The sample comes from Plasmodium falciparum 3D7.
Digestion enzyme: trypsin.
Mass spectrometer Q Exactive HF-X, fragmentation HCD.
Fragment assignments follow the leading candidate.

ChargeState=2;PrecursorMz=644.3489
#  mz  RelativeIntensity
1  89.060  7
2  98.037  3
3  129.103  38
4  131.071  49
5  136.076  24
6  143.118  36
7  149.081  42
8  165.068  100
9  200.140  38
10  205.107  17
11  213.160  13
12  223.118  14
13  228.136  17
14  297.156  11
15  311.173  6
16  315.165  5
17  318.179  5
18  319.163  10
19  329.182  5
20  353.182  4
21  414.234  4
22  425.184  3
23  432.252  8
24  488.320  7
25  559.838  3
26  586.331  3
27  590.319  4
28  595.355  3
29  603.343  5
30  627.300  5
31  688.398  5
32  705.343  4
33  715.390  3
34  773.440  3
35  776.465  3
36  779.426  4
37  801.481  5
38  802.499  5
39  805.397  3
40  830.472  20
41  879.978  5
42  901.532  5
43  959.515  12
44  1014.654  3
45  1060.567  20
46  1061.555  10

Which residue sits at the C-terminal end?
Arginine (R).

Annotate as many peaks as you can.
{"200.140": "a2", "228.136": "b2", "311.173": "b3-18", "329.182": "b3", "488.320": "y4", "603.343": "y5", "773.440": "y7", "830.472": "y8", "959.515": "y9", "1060.567": "y10"}

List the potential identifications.
#1 NLTEGGIDSLIR (confident, 99%)